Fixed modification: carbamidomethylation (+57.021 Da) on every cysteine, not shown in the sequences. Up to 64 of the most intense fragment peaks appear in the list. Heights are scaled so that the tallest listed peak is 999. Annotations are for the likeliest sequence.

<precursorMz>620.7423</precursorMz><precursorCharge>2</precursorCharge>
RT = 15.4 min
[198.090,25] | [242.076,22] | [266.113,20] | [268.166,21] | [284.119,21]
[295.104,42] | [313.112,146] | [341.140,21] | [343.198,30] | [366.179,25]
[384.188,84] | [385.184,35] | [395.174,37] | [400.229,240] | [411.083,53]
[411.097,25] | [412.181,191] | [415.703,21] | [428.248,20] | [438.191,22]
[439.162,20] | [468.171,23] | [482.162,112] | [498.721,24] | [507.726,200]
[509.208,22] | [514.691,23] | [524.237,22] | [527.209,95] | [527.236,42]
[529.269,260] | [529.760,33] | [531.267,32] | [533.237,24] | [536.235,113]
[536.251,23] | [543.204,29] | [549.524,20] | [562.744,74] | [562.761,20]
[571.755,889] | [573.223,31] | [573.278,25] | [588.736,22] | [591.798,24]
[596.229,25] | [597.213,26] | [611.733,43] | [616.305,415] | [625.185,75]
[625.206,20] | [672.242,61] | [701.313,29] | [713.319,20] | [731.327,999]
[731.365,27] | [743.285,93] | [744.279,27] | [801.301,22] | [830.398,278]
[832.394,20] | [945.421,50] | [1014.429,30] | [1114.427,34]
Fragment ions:
* 198.09 = b3-H3PO4
* 313.11 = b4-H3PO4
* 400.23 = y4
* 411.10 = b4
* 412.18 = b5-H3PO4
* 415.70 = y8(2+)
* 507.73 = y10-H3PO4(2+)
* 527.21 = b6-H3PO4
* 529.27 = y5
* 536.24 = y11-H3PO4(2+)
* 571.76 = p-H3PO4(2+)
* 611.73 = p-H2O(2+)
* 616.31 = y6
* 625.19 = b6
* 713.32 = y7-H2O
* 731.33 = y7
* 743.29 = b8-H3PO4
* 830.40 = y8
* 945.42 = y9
* 1014.43 = y10-H3PO4
Assignment: AGS[+79.9663]DVDSEGPAR - 0.99
Calculated monoisotopic mass: 1239.4769 Da
Precursor error: -5.5 ppm
Intensity explained: 75%
Bond coverage: 6 of 11
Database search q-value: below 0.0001
Organism: Homo sapiens
Stretches of unproven order: A1-S3, G9-R12

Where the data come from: The specimen is from Homo sapiens. Digestion of the proteins employed trypsin. Instrument for these spectra: autoflex.